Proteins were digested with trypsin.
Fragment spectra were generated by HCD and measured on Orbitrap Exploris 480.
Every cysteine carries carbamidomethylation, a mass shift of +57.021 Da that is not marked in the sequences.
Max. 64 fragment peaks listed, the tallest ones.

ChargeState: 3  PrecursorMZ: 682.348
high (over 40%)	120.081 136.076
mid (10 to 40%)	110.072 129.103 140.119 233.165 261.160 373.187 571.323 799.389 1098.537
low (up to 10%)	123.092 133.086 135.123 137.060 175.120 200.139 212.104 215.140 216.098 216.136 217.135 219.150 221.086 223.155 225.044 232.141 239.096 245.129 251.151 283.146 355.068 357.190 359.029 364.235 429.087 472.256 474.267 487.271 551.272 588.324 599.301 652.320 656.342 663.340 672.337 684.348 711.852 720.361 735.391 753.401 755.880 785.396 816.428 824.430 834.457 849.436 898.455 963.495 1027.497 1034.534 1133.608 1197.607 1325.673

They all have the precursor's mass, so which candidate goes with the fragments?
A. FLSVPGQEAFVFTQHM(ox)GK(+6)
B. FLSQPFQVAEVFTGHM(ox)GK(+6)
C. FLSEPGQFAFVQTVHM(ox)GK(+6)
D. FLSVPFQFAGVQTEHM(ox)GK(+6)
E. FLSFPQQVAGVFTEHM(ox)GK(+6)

B, peptide FLSQPFQVAEVFTGHM(ox)GK(+6). Count the b and y ions that match: 3 for A, 15 for B, 3 for C, 3 for D and 10 for E.

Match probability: 0.99
Assigned peaks:
mz,ion
120.081,imm(F)
233.165,a2
110.072,imm(H)
373.187,int(QPF)
799.389,y7
261.160,b2
1098.537,y10
785.396,y14^2
652.320,y6
135.123,y1-H2O
216.098,int(SQ)
217.135,int(PF-CO)
720.361,b6
1034.534,y10-CH4SO
663.340,y12^2
898.455,y8
245.129,int(PF)
472.256,int(PFQV)
1027.497,y9
735.391,y7-CH4SO
551.272,y5
1197.607,y11
834.457,y8-CH4SO
753.401,y14-CH4SO^2
963.495,y9-CH4SO
672.337,int(PFQVAE)
1133.608,y11-CH4SO
588.324,y6-CH4SO
599.301,y11^2
849.436,y15^2
1325.673,y12
357.190,y3
487.271,y5-CH4SO